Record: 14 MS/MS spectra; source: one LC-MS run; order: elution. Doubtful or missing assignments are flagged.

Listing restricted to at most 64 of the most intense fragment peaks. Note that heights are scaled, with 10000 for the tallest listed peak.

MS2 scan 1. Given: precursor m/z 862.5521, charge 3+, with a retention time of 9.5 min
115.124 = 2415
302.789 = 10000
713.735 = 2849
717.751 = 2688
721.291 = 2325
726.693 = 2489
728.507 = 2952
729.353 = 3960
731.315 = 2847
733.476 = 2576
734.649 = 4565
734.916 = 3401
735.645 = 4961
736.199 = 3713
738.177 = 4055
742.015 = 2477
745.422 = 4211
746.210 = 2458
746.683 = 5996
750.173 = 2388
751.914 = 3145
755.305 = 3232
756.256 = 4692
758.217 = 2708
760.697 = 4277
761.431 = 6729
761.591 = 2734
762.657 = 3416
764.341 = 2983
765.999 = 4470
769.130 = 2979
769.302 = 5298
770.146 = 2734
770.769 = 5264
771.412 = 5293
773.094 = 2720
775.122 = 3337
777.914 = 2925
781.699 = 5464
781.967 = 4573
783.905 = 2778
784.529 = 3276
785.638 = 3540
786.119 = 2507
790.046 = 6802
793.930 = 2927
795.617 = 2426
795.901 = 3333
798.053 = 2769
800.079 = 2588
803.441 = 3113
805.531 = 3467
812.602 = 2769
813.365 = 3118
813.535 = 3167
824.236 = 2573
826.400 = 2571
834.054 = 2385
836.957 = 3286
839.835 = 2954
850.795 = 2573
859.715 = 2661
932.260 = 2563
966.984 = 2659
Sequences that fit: unassigned

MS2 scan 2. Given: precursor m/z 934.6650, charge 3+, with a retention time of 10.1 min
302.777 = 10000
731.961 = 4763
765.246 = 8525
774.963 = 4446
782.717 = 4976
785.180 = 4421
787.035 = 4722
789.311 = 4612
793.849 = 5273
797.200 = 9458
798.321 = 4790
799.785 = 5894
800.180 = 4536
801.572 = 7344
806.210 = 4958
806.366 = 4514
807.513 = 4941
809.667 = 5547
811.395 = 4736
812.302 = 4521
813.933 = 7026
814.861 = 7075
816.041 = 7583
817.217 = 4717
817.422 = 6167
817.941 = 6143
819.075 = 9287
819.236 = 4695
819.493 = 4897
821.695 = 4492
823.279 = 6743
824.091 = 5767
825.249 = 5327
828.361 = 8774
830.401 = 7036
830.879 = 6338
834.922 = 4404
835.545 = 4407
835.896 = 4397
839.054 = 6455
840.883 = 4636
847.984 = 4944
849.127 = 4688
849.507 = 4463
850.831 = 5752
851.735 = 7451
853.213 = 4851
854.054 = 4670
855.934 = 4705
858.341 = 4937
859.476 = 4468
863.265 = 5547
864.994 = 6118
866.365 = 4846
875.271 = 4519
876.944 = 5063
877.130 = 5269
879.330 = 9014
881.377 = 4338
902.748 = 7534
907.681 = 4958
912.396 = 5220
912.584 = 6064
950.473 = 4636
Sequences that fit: unidentified

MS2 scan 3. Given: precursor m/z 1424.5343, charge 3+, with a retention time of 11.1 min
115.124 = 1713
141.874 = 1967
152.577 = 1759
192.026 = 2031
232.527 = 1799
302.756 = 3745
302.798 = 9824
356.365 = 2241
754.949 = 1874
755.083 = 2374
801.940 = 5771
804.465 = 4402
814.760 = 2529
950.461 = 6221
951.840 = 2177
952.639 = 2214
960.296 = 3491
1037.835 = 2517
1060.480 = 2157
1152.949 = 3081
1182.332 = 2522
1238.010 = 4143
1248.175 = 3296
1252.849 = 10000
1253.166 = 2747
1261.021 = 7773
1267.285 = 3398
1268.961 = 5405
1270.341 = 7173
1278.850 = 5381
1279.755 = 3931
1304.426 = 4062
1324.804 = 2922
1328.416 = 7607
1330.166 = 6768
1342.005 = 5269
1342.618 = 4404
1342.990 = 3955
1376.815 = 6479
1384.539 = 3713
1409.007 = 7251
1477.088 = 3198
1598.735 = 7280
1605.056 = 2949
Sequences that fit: no peptide assigned

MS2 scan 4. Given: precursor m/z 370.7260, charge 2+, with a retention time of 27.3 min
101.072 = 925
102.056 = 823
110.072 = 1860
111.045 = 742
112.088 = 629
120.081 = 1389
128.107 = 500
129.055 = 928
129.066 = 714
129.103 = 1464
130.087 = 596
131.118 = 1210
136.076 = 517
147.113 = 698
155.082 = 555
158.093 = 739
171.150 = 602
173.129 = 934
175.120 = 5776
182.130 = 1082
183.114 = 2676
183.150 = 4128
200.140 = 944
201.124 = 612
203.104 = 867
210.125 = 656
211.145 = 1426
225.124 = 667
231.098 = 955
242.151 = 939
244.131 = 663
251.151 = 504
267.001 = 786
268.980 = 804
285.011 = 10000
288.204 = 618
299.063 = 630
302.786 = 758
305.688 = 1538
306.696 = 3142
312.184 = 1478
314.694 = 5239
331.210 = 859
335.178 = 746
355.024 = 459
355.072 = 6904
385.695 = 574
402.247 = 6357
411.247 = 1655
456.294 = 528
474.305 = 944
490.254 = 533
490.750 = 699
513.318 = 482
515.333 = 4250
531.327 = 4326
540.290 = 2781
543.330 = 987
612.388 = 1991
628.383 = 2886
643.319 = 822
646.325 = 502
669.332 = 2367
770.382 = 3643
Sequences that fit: unassigned

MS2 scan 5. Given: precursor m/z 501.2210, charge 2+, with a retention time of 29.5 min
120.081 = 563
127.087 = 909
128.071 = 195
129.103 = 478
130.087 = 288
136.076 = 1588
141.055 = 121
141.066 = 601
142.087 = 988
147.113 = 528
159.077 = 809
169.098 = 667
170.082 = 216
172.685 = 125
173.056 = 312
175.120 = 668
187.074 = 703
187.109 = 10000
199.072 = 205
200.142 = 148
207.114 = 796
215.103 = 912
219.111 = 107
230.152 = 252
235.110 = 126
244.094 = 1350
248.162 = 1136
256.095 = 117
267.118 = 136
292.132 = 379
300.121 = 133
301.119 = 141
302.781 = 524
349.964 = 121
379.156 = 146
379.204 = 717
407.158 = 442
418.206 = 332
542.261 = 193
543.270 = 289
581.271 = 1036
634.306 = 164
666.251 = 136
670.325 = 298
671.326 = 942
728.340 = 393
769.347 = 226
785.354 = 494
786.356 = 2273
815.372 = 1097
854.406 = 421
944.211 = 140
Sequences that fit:
- GESFYQDR [highly likely, 85%]
- something else [less likely, 15%]
Monoisotopic mass: 1000.4250 Da
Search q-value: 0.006
Peak annotations:
120.081: immonium F
136.076: immonium Y
159.077: a(2)+
175.120: y(1)+
187.074: b(2)+
256.095: b(3)-H2O+
407.158: int YQD
418.206: y(3)+
581.271: y(4)+
728.340: y(5)+
815.372: y(6)+

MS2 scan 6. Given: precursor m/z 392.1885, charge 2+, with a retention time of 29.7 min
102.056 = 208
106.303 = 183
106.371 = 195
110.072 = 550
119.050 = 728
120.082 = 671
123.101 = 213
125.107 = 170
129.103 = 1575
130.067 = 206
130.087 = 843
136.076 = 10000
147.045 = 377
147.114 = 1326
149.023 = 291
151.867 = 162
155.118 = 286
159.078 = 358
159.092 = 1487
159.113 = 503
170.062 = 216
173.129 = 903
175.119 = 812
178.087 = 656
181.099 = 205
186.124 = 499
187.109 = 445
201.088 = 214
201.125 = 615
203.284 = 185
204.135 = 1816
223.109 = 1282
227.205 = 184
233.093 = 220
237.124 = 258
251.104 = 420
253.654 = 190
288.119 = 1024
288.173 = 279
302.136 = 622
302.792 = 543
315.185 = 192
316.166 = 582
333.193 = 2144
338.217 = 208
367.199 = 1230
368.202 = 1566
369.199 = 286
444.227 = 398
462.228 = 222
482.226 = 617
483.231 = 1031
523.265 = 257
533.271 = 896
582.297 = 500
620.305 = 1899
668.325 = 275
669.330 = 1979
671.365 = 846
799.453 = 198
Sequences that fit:
- YSAETGR [highly likely, 85%]
- something else [less likely, 15%]
Monoisotopic mass: 782.3559 Da
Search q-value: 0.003
Peak annotations:
102.056: immonium E
136.076: immonium Y
159.078: int SA
175.119: y(1)+
201.088: int AE
223.109: a(2)+
233.093: b(2)-H2O+
251.104: b(2)+
288.119: int SAE
302.136: y(6)-NH3++
315.185: y(3)-H2O+
316.166: y(3)-NH3+
333.193: y(3)+
444.227: y(4)-H2O+
462.228: y(4)+
533.271: y(5)+
620.305: y(6)+

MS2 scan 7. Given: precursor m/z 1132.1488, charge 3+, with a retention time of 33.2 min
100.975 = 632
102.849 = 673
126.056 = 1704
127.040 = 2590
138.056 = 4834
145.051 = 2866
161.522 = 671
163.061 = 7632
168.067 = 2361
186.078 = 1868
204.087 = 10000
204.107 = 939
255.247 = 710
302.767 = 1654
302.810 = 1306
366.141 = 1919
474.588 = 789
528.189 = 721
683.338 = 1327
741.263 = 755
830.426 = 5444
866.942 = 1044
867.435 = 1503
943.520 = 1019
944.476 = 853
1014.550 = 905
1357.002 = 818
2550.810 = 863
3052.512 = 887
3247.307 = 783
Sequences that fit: unknown

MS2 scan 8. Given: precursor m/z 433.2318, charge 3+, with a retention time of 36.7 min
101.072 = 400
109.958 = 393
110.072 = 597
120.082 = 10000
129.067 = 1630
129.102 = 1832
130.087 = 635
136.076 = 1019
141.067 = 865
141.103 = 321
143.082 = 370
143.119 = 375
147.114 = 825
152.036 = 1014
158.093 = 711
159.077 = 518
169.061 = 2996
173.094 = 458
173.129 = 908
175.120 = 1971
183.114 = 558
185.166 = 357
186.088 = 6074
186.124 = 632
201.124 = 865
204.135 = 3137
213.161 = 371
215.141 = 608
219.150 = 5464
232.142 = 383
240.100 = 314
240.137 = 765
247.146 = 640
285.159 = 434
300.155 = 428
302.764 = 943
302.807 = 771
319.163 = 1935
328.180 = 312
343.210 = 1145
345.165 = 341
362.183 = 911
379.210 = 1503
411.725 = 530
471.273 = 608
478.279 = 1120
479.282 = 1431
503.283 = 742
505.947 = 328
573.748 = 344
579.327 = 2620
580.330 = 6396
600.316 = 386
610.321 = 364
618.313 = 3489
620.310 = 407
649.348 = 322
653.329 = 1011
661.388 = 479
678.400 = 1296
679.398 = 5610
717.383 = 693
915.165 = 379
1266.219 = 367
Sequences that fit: no confident match

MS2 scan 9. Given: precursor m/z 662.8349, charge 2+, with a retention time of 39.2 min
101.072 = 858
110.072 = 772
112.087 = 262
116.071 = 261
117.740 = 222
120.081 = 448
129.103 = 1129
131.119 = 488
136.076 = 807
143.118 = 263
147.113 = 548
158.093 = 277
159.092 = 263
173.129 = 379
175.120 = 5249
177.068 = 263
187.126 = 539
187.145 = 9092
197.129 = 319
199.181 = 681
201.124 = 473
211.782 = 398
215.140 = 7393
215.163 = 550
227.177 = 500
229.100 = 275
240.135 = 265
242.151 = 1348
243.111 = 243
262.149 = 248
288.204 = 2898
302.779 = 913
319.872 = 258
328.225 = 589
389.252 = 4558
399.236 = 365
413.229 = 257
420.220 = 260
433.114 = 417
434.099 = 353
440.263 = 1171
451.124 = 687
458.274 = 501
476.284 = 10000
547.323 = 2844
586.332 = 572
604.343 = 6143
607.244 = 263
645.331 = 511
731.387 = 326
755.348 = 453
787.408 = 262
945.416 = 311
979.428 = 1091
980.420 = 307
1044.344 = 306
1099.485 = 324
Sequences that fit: not identified

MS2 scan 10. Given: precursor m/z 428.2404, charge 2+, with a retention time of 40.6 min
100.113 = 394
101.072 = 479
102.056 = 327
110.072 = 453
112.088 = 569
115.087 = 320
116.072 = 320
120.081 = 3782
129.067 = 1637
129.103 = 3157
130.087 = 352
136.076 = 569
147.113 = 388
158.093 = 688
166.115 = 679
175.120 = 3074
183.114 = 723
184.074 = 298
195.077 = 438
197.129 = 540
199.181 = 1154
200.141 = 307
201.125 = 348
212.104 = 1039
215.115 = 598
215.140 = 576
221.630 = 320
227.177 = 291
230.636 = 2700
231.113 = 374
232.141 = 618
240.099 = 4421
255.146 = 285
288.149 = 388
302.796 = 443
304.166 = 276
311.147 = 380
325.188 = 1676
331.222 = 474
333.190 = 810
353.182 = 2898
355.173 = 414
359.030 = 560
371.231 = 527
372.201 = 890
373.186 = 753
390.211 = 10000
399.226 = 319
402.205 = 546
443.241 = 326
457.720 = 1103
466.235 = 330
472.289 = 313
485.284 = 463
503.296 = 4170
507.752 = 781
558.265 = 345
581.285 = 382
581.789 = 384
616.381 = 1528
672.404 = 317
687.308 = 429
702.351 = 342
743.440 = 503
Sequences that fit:
- [-17.0265]-QQLLGTGR [highly likely, 95%]
Monoisotopic mass: 854.4610 Da
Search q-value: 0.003
Peak annotations:
101.072: immonium Q
112.088: immonium R-NH3
158.093: y(1)-NH3+
175.120: y(1)+
199.181: int LL-CO
212.104: a(2)+
215.115: y(2)-NH3+
227.177: int LL
232.141: y(2)+
240.099: b(2)+
325.188: a(3)+
333.190: y(3)+
353.182: b(3)+
372.201: y(4)-H2O+
373.186: y(4)-NH3+
390.211: y(4)+
485.284: y(5)-H2O+
503.296: y(5)+
616.381: y(6)+

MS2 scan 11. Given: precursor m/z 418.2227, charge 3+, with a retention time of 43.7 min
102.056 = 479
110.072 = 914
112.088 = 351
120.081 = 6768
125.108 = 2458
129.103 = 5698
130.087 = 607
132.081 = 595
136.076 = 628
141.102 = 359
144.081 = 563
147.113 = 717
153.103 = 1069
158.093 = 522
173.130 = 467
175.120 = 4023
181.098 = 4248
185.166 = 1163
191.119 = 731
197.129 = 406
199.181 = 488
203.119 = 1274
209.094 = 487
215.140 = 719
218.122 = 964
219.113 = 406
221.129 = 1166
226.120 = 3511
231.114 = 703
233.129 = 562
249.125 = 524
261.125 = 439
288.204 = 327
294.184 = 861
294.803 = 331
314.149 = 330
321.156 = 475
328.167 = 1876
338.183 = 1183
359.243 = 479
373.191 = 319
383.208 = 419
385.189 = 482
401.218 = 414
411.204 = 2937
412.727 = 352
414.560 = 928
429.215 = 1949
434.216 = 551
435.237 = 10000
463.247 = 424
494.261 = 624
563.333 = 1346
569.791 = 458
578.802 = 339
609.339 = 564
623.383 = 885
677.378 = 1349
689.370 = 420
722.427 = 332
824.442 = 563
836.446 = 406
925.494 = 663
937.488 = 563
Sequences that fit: not identified

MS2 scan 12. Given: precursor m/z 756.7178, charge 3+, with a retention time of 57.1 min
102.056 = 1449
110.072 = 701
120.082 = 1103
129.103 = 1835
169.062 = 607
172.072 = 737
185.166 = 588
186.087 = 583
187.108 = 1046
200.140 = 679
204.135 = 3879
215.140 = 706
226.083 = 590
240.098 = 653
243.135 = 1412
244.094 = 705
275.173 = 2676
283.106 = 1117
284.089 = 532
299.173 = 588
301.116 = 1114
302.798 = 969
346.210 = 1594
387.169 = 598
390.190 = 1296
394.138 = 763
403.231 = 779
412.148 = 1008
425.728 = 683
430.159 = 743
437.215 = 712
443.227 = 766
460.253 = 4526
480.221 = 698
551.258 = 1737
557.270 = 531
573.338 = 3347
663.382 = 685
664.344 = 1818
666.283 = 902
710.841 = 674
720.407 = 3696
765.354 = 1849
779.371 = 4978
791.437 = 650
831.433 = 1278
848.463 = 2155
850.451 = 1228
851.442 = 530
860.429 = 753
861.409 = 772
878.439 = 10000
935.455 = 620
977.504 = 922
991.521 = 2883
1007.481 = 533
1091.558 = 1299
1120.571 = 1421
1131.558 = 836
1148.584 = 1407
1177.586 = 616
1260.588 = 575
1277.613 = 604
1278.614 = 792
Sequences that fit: no confident match

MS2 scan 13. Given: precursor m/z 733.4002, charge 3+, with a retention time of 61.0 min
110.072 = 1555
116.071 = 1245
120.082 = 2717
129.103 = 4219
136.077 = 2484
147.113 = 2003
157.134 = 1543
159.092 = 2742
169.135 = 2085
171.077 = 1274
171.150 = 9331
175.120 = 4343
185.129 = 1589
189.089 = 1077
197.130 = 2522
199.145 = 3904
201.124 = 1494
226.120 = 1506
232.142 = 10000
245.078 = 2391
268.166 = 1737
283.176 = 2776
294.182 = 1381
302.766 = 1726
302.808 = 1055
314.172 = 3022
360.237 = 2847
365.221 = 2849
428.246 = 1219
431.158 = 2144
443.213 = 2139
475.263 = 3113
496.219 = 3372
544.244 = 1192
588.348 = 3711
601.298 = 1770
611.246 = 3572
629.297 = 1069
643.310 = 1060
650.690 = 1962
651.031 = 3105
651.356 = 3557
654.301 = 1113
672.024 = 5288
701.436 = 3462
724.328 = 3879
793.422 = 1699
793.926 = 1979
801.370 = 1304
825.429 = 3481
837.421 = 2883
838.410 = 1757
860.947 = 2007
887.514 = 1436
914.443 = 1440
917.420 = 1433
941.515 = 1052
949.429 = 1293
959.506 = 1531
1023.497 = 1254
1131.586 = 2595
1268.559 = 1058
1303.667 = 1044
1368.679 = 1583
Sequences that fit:
- LAPPVAPGKPQLDLFSC[+57.0215]M[+15.9949]LK [highly likely, 90%]
Monoisotopic mass: 2197.1639 Da
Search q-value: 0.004
Peak annotations:
120.082: immonium F
129.103: y(1)-H2O+
147.113: y(1)+
157.134: a(2)+
185.129: b(2)+
654.301: y(5)+
672.024: y(18)+++
801.370: y(6)+
825.429: y(14)++
860.947: y(15)++
914.443: y(7)+

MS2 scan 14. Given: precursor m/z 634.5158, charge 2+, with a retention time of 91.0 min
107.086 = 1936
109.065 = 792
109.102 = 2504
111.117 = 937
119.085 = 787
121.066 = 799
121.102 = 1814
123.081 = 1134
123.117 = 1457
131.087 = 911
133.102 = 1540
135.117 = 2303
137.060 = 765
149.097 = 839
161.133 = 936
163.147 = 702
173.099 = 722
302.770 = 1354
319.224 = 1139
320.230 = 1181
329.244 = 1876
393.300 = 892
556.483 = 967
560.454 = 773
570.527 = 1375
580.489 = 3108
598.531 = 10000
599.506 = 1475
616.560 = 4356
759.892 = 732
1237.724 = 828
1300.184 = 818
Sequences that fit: unknown

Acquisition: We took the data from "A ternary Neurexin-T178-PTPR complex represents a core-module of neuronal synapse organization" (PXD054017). The study's record names Mus musculus and Rattus norvegicus. The proteins underwent trypsin digestion. These are HCD spectra.